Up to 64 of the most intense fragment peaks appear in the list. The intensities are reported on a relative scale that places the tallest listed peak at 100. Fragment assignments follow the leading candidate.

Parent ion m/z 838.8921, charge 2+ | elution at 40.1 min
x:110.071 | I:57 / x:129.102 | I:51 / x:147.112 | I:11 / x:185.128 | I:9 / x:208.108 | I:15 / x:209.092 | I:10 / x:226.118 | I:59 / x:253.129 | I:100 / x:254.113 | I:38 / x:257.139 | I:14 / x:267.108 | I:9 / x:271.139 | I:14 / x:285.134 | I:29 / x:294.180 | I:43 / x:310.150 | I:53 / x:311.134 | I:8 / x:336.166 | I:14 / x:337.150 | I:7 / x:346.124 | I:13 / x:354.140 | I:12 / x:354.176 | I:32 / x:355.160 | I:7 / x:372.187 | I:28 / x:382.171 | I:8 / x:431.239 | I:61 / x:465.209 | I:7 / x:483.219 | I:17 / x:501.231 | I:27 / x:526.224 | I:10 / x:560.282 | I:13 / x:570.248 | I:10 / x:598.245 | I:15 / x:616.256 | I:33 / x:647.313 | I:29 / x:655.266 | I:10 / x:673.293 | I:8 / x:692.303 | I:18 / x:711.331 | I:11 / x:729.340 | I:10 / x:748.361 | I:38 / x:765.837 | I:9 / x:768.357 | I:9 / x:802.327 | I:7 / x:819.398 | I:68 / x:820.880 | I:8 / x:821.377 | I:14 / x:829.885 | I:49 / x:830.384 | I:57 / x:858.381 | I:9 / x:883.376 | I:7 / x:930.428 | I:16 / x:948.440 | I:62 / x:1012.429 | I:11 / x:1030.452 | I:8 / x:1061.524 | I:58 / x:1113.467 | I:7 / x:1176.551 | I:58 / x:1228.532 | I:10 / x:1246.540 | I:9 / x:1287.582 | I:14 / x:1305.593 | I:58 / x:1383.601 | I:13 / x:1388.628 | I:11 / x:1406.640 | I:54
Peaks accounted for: 110.071: imm H | 129.102: y1-H2O | 147.112: y1 | 253.129: b2-H2O | 254.113: b2-NH3 | 257.139: HF-CO internal | 267.108: EH internal | 271.139: b2 | 285.134: HF internal | 294.180: y2 | 346.124: TED internal | 354.140: SEH internal | 354.176: b3-H2O | 355.160: b3-NH3 | 372.187: b3 | 431.239: y3 | 465.209: b8(2+) | 483.219: b4-H2O | 501.231: b4 | 560.282: y4 | 598.245: b5-H2O | 616.256: b5 | 647.313: y5 | 692.303: b12(2+) | 711.331: b6-H2O | 729.340: b6 | 748.361: y6 | 765.837: b13(2+) | 819.398: y7 | 829.885: precursor-H2O(2+) | 830.384: precursor-NH3(2+) | 858.381: b7 | 930.428: y8-H2O | 948.440: y8 | 1061.524: y9 | 1176.551: y10 | 1228.532: b11-H2O | 1246.540: b11 | 1287.582: y11-H2O | 1305.593: y11 | 1383.601: b12 | 1388.628: y12-H2O | 1406.640: y12
Candidate: [+27.9949]-NKTEDLEATSEHFK, fairly high, 90%
Modified residues: formylation on the N-terminus; Calculated mass: 1675.7689 Da; Precursor error: +0.4 ppm; Residues the ladder does not order: N1-K2

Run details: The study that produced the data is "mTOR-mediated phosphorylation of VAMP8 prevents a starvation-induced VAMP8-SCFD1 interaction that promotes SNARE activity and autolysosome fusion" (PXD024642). The origin of the sample is Homo sapiens. Protein digestion was performed with trypsin. For these measurements the instrument was LTQ Orbitrap and fragmentation was done by HCD.